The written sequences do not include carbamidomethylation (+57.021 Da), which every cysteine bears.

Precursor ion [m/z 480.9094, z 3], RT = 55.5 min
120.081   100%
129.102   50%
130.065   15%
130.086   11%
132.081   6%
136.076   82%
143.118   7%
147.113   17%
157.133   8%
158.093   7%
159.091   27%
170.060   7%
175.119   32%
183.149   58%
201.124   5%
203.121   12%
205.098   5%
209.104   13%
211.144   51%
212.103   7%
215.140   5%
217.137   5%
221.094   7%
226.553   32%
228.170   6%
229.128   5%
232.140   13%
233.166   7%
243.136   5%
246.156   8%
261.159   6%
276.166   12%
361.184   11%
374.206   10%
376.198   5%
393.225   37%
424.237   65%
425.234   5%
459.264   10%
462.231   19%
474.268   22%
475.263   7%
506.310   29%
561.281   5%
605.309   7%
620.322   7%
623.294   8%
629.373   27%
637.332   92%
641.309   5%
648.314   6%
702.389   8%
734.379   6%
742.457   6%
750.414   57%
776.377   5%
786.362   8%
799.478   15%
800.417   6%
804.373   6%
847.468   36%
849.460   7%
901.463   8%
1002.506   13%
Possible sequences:
  MVAHTTYMIFAR, probability 0.99
Chemical formula: C65H101N17O16S2
Theoretical neutral mass: 1439.7054 Da
Precursor error: +0.7 ppm
Intensity explained: 33%
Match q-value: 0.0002
Organism: Fervidobacterium pennivorans
Observed mass: 1439.706 Da
Fragment assignments: F immonium = 120.081, Y immonium = 136.076, y1-NH3 = 158.093, y1 = 175.119, a2 = 203.121, y2-NH3 = 229.128, y2 = 246.156, y3-NH3 = 376.198, y3 = 393.225, y4 = 506.310, y9-H2O++ = 561.281, y5-NH3 = 620.322, b6-H2O = 623.294, b6 = 641.309, a7 = 776.377, b7-H2O = 786.362, y6 = 800.417, b7 = 804.373, y7 = 901.463, y8 = 1002.506
Another precursor seems to contribute: IPLYLEGR (2+), giving b2 = 211.144, y2 = 232.140, y3 = 361.184, y4 = 474.268, y5 = 637.332, y6 = 750.414, y7 = 847.468

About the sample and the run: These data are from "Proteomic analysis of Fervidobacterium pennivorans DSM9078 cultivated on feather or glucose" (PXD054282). Origin (species): Fervidobacterium pennivorans DSM 9078. Recorded for this sample: strain: DSM 9078; genome: CP003260. Proteins were cut into peptides with trypsin. The peptides were measured on Orbitrap Exploris 480.